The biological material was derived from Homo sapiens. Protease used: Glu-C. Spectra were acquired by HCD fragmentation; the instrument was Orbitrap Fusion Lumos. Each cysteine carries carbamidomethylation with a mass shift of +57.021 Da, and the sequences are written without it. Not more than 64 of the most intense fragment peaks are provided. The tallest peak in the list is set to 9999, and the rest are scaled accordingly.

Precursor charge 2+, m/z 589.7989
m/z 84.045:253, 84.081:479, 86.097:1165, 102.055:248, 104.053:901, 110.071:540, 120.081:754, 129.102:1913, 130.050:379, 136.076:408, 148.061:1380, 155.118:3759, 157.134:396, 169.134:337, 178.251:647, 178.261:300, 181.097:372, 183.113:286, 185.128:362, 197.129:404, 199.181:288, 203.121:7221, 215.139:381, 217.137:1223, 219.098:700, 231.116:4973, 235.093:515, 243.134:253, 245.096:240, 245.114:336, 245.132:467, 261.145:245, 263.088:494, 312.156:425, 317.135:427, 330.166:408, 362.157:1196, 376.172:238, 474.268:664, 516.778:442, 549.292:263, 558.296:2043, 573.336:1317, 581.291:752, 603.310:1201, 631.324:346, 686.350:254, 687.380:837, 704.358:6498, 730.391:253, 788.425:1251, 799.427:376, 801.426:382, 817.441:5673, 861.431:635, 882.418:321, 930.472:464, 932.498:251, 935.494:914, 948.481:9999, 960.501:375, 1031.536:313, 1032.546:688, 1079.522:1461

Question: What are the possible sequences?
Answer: VMMLTERVAE (99%)

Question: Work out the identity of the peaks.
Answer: 84.045 imm E-H2O, 86.097 imm L/I, 102.055 imm E, 104.053 imm M, 130.050 y1-H2O, 148.061 y1, 197.129 internal LT-H2O, 203.121 a2, 215.139 internal LT, 217.137 internal ML-CO, 219.098 y2, 231.116 b2, 235.093 internal MM-CO, 245.132 internal ML, 263.088 internal MM, 362.157 b3, 376.172 internal MML, 474.268 y4, 581.291 precursor-NH3++, 603.310 y5, 686.350 y6-H2O, 704.358 y6, 799.427 y7-H2O, 817.441 y7, 861.431 b7, 930.472 y8-H2O, 948.481 y8, 960.501 b8, 1031.536 b9, 1079.522 y9

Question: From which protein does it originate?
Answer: Probable ATP-dependent RNA helicase DDX47 (DDX47, Q9H0S4), residues 396 to 405.

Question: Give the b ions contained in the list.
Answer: b2, b3, b7, b8 and b9.

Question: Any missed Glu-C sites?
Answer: 1 skipped, after E6.